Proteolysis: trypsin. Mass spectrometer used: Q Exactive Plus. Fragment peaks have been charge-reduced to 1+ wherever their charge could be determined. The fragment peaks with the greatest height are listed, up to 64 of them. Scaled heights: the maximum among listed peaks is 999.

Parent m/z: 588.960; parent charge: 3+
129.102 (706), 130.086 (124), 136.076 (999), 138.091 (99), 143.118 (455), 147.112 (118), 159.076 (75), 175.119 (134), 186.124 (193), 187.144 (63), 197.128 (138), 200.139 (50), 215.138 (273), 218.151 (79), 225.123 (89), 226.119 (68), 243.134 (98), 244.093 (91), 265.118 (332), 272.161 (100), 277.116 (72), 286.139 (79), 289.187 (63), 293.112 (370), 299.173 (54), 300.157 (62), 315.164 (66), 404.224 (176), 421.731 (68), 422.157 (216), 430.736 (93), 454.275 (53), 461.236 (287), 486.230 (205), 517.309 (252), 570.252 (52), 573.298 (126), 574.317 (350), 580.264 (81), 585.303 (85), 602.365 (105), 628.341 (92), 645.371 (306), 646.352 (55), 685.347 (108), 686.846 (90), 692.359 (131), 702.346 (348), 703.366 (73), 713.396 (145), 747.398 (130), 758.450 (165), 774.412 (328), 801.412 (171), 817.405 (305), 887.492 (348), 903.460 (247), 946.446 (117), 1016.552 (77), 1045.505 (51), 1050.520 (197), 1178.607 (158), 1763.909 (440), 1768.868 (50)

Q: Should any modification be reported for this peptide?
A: Reportable modification: yes; carbamidomethylation on D12.

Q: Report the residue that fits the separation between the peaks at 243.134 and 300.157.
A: The gap is 57.023, which matches glycine (G), residue mass 57.021.

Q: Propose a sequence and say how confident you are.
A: ELGKYEVEDQID[+57.0215]AAK (90%)

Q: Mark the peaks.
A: y1-H2O = 129.10, y1-NH3 = 130.09, imm Y = 136.08, y1 = 147.11, y2-H2O = 200.14, a2 = 215.14, y2 = 218.15, b2-H2O = 225.12, b2 = 243.13, a3 = 272.16, y3 = 289.19, b3 = 300.16, y4 = 461.24, b5-H2O = 573.30, y5 = 574.32, y6-NH3 = 685.35, b6-H2O = 702.35, b7-H2O = 801.41, y7 = 817.41, y8 = 946.45, y9 = 1045.51